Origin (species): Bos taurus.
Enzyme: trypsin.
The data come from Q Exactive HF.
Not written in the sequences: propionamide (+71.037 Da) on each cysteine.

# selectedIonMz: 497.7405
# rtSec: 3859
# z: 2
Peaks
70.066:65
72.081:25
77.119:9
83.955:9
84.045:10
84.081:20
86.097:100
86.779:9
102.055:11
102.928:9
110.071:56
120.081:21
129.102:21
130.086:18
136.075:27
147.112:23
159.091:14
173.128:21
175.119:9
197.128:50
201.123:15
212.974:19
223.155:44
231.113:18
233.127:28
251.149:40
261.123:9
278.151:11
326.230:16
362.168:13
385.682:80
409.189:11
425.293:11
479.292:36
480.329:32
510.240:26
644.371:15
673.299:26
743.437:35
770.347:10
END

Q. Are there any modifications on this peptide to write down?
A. Yes, modified as follows: cyclisation to pyroglutamate on the N-terminus.

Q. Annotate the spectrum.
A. immonium P = 70.066, a1+ = 84.045, immonium K-NH3 = 84.081, immonium L/I = 86.097, y1-H2O+ = 129.102, y1-NH3+ = 130.086, immonium Y = 136.075, y1+ = 147.112, a2+ = 197.128, y2-NH3+ = 261.123, y2+ = 278.151, internal PYT = 362.168, y6++ = 385.682, y3+ = 409.189, y4+ = 510.240, y5+ = 673.299, y6+ = 770.347

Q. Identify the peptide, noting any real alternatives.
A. [Gln->pyro-Glu]-QIPYTMMK, probability 0.99

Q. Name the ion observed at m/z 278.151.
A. m/z 278.151 represents y2+, namely the last 2 residues (MK), charge 1+.

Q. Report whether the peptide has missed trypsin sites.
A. None.

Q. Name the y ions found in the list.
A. y1, y2, y3, y4, y5 and y6.